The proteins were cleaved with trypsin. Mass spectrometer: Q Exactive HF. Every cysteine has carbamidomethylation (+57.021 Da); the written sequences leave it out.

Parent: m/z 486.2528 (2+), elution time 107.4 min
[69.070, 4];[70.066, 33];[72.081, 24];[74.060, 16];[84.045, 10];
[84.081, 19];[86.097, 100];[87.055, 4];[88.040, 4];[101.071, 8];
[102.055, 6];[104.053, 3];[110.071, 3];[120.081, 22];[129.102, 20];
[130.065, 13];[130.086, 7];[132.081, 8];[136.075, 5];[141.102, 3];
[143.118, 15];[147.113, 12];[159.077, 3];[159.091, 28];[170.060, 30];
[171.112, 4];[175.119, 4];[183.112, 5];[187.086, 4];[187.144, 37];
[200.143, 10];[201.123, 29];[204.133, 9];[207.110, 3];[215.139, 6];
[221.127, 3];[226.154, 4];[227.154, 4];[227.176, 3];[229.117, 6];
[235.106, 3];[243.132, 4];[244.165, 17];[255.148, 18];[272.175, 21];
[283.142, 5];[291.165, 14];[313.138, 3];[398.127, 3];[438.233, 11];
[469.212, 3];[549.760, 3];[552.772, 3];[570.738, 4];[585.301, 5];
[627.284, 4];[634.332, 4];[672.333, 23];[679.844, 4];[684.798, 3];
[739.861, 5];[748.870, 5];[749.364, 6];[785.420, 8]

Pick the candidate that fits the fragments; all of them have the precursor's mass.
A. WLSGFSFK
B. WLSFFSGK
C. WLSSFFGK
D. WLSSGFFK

Choose B, WLSFFSGK. Matches (b and y ions) = 4 for A, 7 for B, 5 for C and 4 for D.

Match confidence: 99%
Explained peaks: y(1) at 147.113; y(2) at 204.133; y(3) at 291.165; y(4) at 438.233; y(5) at 585.301; y(6) at 672.333; y(7) at 785.420; y(1)-H2O at 129.102; y(1)-NH3 at 130.086; a(2) at 272.175; immonium K-NH3 at 84.081; immonium L/I at 86.097; immonium F at 120.081; immonium W at 159.091